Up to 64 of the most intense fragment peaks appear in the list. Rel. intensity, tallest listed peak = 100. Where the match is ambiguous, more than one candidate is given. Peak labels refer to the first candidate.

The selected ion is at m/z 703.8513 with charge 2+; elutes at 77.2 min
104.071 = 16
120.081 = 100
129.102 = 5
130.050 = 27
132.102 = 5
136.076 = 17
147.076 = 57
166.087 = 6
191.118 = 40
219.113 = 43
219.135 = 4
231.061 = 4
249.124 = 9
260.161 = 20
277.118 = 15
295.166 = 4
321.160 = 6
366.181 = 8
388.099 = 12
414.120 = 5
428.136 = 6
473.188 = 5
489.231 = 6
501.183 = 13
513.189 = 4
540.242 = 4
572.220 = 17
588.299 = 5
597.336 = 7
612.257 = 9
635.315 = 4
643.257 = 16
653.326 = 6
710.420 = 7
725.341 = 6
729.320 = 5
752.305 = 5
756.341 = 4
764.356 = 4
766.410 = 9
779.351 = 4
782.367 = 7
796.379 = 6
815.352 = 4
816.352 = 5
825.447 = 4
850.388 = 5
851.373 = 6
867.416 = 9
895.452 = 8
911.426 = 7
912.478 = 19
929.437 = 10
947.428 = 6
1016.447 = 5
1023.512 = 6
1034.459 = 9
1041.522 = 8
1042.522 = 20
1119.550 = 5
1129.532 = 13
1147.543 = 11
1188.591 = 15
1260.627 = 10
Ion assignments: y1 +Q at 147.076 | y2 +L at 260.161 | y5 +HSL at 597.336 | y6 +L at 710.420 | y7 +D at 825.447 | y8 +S at 912.478 | y9 +E at 1041.522 | y10 +F at 1188.591 | b2 +FA at 219.113 | b3 +F at 366.181 | b8 at 947.428 | b9 +S at 1034.459 | b10 +L at 1147.543 | b11 +L at 1260.627 | y1-NH3 at 130.050 | y8-NH3 at 895.452 | y9-H2O at 1023.512 | b9-H2O at 1016.447 | b10-H2O at 1129.532 | a2 at 191.118 | a10 at 1119.550 | internal FE-CO at 249.124 | internal FE at 277.118 | imm. F at 120.081
Best match: FAFESDLHSLLQ
Est. probability: 0.99
Alternative assignments: -
Chemical formula: C65H95N15O20 | Theoretical neutral mass: 1405.6878 Da | Mass error: +0.2 ppm | Explained intensity: 61% | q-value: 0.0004 | From protein: Cell division cycle protein 20 homolog (CDC20, Q12834) | Species: Homo sapiens | Observed mass: 1405.688 Da

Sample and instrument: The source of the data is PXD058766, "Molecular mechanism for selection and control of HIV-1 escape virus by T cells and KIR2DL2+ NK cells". The study covers Homo sapiens and Human immunodeficiency virus 1. Enzyme field: none; sample not digested. Note that the instrument was Q Exactive HF.